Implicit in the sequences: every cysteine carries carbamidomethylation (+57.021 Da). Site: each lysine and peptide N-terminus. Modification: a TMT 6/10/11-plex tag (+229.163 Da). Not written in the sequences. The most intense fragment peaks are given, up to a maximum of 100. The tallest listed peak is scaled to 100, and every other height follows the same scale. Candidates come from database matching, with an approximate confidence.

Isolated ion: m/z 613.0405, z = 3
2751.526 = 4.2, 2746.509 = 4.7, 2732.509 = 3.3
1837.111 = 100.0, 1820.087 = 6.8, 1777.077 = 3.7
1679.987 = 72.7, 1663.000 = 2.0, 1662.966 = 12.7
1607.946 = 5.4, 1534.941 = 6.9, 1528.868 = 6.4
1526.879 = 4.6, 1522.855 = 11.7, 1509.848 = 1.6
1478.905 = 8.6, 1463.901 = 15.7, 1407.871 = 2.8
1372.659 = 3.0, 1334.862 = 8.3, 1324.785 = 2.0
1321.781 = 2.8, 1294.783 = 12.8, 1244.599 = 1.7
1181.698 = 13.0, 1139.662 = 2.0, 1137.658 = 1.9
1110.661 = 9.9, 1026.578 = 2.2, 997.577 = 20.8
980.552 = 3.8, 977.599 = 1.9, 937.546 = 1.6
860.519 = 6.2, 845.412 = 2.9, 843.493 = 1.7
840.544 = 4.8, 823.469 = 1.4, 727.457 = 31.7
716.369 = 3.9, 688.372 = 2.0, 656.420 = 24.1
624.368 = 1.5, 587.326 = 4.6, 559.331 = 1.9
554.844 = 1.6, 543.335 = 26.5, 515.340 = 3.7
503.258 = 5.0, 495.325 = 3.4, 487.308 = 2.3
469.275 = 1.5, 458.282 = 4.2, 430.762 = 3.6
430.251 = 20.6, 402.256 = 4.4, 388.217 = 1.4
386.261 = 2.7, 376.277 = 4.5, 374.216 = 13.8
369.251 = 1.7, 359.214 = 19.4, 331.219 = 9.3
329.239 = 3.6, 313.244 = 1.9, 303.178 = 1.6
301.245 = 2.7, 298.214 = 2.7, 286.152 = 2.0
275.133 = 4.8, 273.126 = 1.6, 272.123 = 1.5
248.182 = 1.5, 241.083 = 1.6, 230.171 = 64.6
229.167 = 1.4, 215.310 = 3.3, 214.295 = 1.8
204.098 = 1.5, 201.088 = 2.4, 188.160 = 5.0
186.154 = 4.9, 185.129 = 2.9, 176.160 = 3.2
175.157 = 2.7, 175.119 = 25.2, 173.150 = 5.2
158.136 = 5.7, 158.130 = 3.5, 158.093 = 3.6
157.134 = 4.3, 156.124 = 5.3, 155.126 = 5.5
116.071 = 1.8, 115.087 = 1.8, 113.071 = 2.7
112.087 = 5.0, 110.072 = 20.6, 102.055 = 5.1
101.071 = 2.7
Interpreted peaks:
175.119: y1
303.178: y2
374.216: y3
503.258: y4
860.519: y5
430.762: y5^2+
997.577: y6
1110.661: y7
1181.698: y8
1294.783: y9
1407.871: y10
1478.905: y11
359.214: b1
430.251: b2
543.335: b3
656.420: b4
727.457: b5
840.544: b6
977.599: b7
1334.862: b8
1463.901: b9
1534.941: b10
1663.000: b11
158.093: y1-NH3
286.152: y2-NH3
843.493: y5-NH3
980.552: y6-NH3
331.219: a1
402.256: a2
515.340: a3
1837.111: precursor
157.134: int. AI-CO
185.129: int. AI
201.088: int. EA
298.214: int. AIL
369.251: int. AILA
487.308: int. KE
495.325: int. HK
624.368: int. HKE
101.071: imm Q
102.055: imm E
110.072: imm H
112.087: imm R-NH3
230.171: whole tag
ID: EAILAIHKEAQR
P(correct): 99%
Lower-ranked matches: none
Modified residues: only the fixed ones; Monoisotopic mass: 1836.0987 Da; Error: +0.5 ppm; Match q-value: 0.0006; Species: Homo sapiens

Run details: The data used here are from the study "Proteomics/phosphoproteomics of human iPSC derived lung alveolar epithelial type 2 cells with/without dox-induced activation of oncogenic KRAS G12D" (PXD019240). This sample is of Homo sapiens origin. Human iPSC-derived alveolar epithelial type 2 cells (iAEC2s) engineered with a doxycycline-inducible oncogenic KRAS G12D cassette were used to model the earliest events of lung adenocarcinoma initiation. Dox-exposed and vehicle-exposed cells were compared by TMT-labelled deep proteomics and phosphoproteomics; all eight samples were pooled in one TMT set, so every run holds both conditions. Sample details: strain: iPSC line with NKX2-1 GFP and SFTPC tdTomato reporters; material: iPSC-derived alveolar epithelial type 2 cells; genotype: doxycycline-inducible KRAS G12D in AAVS1; extract: whole proteome; tmt mix: doxycycline vs vehicle. Protein digestion was performed with trypsin. Acquired on Q Exactive HF-X. Note that fragments of known charge are reported as if singly charged.